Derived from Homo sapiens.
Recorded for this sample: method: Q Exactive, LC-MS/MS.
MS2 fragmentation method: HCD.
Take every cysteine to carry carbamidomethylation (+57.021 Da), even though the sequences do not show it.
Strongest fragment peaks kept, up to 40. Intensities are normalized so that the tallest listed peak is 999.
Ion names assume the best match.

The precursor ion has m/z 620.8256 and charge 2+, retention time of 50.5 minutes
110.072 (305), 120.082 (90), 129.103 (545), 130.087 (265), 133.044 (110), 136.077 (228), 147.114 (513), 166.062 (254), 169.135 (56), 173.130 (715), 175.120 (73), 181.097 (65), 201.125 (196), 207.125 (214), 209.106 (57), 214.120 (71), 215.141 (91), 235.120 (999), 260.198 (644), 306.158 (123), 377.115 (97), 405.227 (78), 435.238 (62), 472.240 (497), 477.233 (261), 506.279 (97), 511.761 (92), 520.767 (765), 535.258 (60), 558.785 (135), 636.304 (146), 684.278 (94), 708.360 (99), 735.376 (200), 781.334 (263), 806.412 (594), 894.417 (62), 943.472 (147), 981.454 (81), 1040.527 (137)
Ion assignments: y1 +K = 147.114, y2 +I = 260.198, y4 +CD = 535.258, y5 +T = 636.304, y6 +V = 735.376, y7 +A = 806.412, y8 +H = 943.472, y8++ = 472.240, y9 +P = 1040.527, y9++ = 520.767, b2 +SL = 201.125, b4 +PH = 435.238, b5 +A = 506.279, b9 = 981.454, y1-H2O = 129.103, y1-NH3 = 130.087, y9-H2O++ = 511.761, a2 = 173.130, int PH-CO = 207.125, int HA = 209.106, int PH = 235.120, int PHA = 306.158, int TCD = 377.115, int PHAV = 405.227, imm. H = 110.072, imm. C(cam) = 133.044
ID: SLPHAVTCDIK
Probability correct: 0.99
Elemental formula: C53H89N15O17S
Monoisotopic mass: 1239.6282 Da
Cleavages seen: 8 of 10
From protein: Cytochrome P450 2C9 (CYP2C9, P11712)
Protein positions: 365-375
Taxon: Homo sapiens
Precursor neutral mass: 1239.637 Da